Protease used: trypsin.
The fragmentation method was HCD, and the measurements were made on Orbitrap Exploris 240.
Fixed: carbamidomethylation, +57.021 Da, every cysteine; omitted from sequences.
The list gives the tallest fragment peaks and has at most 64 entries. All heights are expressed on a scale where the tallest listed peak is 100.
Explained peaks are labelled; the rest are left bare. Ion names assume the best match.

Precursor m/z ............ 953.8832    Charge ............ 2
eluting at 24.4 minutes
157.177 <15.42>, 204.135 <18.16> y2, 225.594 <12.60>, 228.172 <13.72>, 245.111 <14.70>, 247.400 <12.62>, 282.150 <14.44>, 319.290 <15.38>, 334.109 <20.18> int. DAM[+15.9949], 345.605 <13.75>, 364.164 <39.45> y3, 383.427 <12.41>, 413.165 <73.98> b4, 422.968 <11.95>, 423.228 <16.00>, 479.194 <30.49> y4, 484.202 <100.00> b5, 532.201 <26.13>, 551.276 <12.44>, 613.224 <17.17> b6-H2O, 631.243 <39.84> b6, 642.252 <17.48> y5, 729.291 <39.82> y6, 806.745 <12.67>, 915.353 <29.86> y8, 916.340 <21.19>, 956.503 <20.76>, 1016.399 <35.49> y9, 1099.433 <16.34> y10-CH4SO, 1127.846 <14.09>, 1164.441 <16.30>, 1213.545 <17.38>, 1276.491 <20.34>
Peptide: [-17.0265]-QSVDAM[+15.9949]LM[+15.9949]TGESYDCGK
Posterior probability: 0.99
Formula: C76H119N19O32S3; Calculated monoisotopic mass: 1905.7431 Da; Mass error: +4.6 ppm; Intensity explained: 60%; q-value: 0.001; Order taken from the database: Q1-D4, L7-M8, G10-E11, G16-K17